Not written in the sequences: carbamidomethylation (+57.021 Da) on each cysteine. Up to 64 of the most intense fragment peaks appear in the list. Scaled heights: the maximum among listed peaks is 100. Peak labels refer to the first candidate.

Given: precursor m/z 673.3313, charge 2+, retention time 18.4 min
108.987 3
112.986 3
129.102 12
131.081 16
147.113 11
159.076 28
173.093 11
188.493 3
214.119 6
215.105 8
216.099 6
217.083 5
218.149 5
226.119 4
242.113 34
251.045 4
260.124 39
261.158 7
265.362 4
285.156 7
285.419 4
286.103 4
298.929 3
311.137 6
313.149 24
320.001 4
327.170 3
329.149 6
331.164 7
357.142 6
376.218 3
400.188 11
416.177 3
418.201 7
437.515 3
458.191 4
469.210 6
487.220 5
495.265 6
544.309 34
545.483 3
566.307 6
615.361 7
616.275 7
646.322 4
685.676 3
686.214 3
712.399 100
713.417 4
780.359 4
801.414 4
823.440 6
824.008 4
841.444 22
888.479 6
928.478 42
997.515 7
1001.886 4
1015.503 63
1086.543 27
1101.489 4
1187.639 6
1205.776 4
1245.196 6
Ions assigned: y_1 147.113, y_2 218.149, y_4 376.218, y_6 544.309, y_8 712.399, y_9 841.444, y_10 928.478, y_11 1015.503, y_12 1086.543, b_2 159.076, b_3 260.124, b_4 331.164, y_1-H2O 129.102, y_9-H2O 823.440, b_3-H2O 242.113, b_4-H2O 313.149, b_5-H2O 400.188, b_6-H2O 487.220, a_2 131.081, int. AT 173.093, int. SE 217.083
Match: SATASSEPAPASAAK, probability 99%
PTMs: none
Precursor mass error: -3.0 ppm
Source protein: UV excision repair protein RAD23 homolog B (RAD23B, P54727)
Location: 130-144
Organism: Homo sapiens
Precursor neutral mass: 1344.648 Da

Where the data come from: The material is from Homo sapiens. Fragmented by HCD.